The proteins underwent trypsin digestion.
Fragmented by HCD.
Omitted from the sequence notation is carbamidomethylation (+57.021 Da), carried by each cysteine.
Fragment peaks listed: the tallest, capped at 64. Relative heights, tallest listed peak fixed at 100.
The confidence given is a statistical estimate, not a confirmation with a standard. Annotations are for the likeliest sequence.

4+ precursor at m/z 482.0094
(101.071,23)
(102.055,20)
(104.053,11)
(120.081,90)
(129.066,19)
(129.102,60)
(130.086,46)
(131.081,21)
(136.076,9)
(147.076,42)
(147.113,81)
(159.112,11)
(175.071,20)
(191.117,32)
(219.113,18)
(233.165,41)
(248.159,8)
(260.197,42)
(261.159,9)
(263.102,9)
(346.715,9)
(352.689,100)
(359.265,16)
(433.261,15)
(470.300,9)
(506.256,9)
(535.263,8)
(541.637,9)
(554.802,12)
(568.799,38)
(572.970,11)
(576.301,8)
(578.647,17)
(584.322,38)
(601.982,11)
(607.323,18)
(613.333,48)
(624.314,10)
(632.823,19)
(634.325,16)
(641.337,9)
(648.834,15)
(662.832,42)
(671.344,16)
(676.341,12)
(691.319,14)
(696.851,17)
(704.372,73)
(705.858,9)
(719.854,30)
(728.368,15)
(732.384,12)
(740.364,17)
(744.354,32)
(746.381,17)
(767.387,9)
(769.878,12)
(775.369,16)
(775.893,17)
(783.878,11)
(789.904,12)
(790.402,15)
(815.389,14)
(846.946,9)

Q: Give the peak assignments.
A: y1 (147.113), y2 (260.197), y3 (359.265), y13^3 (541.637), y14^3 (584.322), y15^3 (613.333), b2 (175.071), b9^2 (568.799), b10^2 (634.325), b11^2 (662.832), b12^2 (719.854), b13^2 (783.878), y1-H2O (129.102), y1-NH3 (130.086), y4-NH3 (470.300), b13-NH3^2 (775.369), a2 (147.076), imm. Q (101.071), imm. M (104.053), imm. F (120.081)

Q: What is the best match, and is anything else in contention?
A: SSQVQRRFFMGNQVLK
Estimated confidence: 0.99
Next best: n/a

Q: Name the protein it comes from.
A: X-ray repair cross-complementing protein 5 (XRCC5, P13010), residues 348 to 363.

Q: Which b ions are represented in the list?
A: b2, b9, b10, b11, b12 and b13.